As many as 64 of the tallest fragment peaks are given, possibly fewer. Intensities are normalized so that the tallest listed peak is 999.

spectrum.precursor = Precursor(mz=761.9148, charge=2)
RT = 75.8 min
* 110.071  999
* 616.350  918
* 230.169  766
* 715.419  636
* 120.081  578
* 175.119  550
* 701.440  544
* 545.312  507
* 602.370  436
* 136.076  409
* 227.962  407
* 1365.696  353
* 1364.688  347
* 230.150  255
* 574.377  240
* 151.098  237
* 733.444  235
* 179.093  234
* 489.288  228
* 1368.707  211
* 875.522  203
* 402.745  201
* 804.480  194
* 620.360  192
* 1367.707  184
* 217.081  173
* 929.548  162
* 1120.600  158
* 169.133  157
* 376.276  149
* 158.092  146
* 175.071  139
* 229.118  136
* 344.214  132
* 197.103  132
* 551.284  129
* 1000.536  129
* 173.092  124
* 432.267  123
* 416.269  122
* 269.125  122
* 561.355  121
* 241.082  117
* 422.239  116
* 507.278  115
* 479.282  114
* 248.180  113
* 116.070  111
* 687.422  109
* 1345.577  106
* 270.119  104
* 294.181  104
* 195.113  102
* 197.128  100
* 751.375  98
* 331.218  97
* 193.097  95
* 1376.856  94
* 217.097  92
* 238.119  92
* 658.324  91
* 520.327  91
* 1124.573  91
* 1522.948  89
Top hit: [+229.1629]-GGYILAAMNVER
Assignment confidence: near certain
Calculated monoisotopic mass: 1521.8176 Da
Error: -1.7 ppm
Backbone bonds with an ion: 8 of 11
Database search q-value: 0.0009
Neutral mass: 1521.815 Da
Order not fixed by the main ion series: G1-G2, M8-N9, V10-E11
Peaks accounted for: y1 (175.119), b2 (344.214), b3 (507.278), b4 (620.360), b5 (733.444), b6 (804.480), b7 (875.522), b9 (1120.600), y1-NH3 (158.092), a3 (479.282), immonium Y (136.076), cleaved tag (230.169)

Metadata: Sample species: Drosophila melanogaster. Sample details: material: embryos; time: 18-24 h after egg laying; extract: anti-HA immunoprecipitation; mixed conditions: BRWD3-HA IP and Oregon-R control IP, 3 replicates each. Enzymatic digestion was performed using trypsin. The mass spectrometer used was Orbitrap Fusion, with HCD as the fragmentation method.